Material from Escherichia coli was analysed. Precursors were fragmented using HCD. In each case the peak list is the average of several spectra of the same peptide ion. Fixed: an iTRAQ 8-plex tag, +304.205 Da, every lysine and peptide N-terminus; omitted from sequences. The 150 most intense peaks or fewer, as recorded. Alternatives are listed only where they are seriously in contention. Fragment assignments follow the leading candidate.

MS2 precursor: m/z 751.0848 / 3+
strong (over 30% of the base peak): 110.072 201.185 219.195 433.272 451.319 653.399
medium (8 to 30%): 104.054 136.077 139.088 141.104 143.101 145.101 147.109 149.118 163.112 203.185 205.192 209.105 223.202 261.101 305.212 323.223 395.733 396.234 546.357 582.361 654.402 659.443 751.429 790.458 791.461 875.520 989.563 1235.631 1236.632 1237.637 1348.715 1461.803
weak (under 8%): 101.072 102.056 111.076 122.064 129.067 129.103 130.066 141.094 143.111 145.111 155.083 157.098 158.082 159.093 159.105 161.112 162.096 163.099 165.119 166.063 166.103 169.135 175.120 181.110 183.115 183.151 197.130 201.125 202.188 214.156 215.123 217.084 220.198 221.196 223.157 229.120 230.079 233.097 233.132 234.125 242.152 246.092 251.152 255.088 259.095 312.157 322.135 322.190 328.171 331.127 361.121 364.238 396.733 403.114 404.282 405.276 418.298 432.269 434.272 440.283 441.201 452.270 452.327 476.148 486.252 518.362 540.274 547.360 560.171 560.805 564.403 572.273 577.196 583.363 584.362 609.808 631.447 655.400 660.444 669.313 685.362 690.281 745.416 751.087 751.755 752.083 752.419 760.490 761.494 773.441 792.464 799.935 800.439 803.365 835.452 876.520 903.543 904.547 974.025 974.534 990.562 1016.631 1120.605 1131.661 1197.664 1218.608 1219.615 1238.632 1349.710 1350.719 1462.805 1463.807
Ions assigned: 451.32 y(1), 582.36 y(2), 653.40 y(3), 790.46 y(4), 395.73 y(4)++, 903.54 y(5), 452.27 y(5)++, 1016.63 y(6), 1131.66 y(7), 433.27 b(1), 546.36 b(2), 659.44 b(3), 760.49 b(4), 875.52 b(5), 989.56 b(6), 1120.61 b(7), 1235.63 b(8), 1348.72 b(9), 1461.80 b(10), 799.94 b(11)++, 835.45 b(12)++, 1218.61 b(8)-NH3, 405.28 a(1), 518.36 a(2), 631.45 a(3), 745.42 precursor-NH3+++, 751.09 precursor+++, 181.11 int(HA-CO), 201.13 int(DI-CO), 209.11 int(HA), 217.08 int(TD), 223.16 int(LH-CO), 229.12 int(DI), 230.08 int(DN), 246.09 int(NM), 251.15 int(LH), 322.19 int(LHA), 331.13 int(TDN), 361.12 int(DNM), 364.24 int(ILH), 476.15 int(DNMD), 101.07 immonium Q, 104.05 immonium M, 110.07 immonium H, 305.21 cleaved tag, 111.08 immonium H 13C, 396.23 y(4)++ 13C, 396.73 y(4)++ 13C2, 434.27 b(1) 13C, 452.33 y(1) 13C, 547.36 b(2) 13C, 583.36 y(2) 13C, 584.36 y(2) 13C2, 654.40 y(3) 13C, 655.40 y(3) 13C2, 660.44 b(3) 13C, 751.43 precursor+++ 13C, 751.76 precursor+++ 13C2, 752.08 precursor+++ 13C3, 761.49 b(4) 13C, 791.46 y(4) 13C, 792.46 y(4) 13C2, 800.44 b(11)++ 13C, 876.52 b(5) 13C, 904.55 y(5) 13C, 990.56 b(6) 13C, 1219.62 b(8)-NH3 13C, 1236.63 b(8) 13C, 1237.64 b(8) 13C2, 1238.63 b(8) 13C3, 1349.71 b(9) 13C, 1350.72 b(9) 13C2, 1462.81 b(10) 13C, 1463.81 b(10) 13C2
Plausible peptides:
#1 QLLTDNMDILHAMK	high
Modified residues: only the fixed ones | Explained intensity: 62% | Protein match: ATP-dependent zinc metalloprotease FtsH (ftsH, P0AAI3) | Location: 562-575 | Organism: Escherichia coli